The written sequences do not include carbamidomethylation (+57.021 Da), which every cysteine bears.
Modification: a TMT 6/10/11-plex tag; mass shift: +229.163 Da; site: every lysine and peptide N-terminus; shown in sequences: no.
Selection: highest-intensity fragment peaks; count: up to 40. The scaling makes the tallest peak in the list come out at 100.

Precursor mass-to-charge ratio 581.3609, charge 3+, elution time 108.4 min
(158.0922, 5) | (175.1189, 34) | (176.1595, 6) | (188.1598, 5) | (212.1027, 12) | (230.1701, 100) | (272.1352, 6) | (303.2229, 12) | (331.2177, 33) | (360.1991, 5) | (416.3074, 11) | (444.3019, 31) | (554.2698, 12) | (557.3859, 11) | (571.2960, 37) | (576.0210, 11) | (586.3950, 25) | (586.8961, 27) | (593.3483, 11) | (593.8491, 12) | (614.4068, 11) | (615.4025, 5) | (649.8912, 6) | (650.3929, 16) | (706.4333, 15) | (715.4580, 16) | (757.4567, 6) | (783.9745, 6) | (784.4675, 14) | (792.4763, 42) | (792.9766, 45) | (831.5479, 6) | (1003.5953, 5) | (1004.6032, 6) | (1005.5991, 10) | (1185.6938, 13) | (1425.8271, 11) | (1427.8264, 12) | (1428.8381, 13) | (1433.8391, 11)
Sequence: TILGTVKPNANR (secure, 99%)
Molecular formula: C71[13C]8H138N20[15N]2O21
Theoretical neutral mass: 1741.0616 Da
Precursor error: -0.4 ppm
Intensity explained: 67%
From protein: Galectin-3 (LGALS3, P17931)
Residues: 133-144
Assignments:
(158.0922, 5) <y1-NH3> | (175.1189, 34) <y1> | (176.1595, 6) <?> | (188.1598, 5) <?> | (212.1027, 12) <PN internal> | (230.1701, 100) <tag ion> | (272.1352, 6) <y2-NH3> | (303.2229, 12) <a1> | (331.2177, 33) <b1> | (360.1991, 5) <y3> | (416.3074, 11) <a2> | (444.3019, 31) <b2> | (554.2698, 12) <y5-NH3> | (557.3859, 11) <b3> | (571.2960, 37) <y5> | (576.0210, 11) <?> | (586.3950, 25) <b7^2+> | (586.8961, 27) <b7^2+ 13C> | (593.3483, 11) <y9^2+> | (593.8491, 12) <y9^2+ 13C> | (614.4068, 11) <b4> | (615.4025, 5) <GTVK internal> | (649.8912, 6) <y10^2+> | (650.3929, 16) <?> | (706.4333, 15) <y11^2+> | (715.4580, 16) <b5> | (757.4567, 6) <?> | (783.9745, 6) <?> | (784.4675, 14) <?> | (792.4763, 42) <?> | (792.9766, 45) <?> | (831.5479, 6) <?> | (1003.5953, 5) <?> | (1004.6032, 6) <?> | (1005.5991, 10) <?> | (1185.6938, 13) <y9> | (1425.8271, 11) <?> | (1427.8264, 12) <?> | (1428.8381, 13) <?> | (1433.8391, 11) <?>

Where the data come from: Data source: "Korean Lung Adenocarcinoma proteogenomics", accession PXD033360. The sample originates from Homo sapiens. Conditions of this sample: material: lung tissue; clinical group: never-smoker lung adenocarcinoma without EGFR or ALK alteration; extract: tryptic peptides, high-pH reversed-phase fraction, global proteome; fraction: 5. Enzyme used for proteolysis: trypsin. Precursors were fragmented using HCD; instrument: Q Exactive.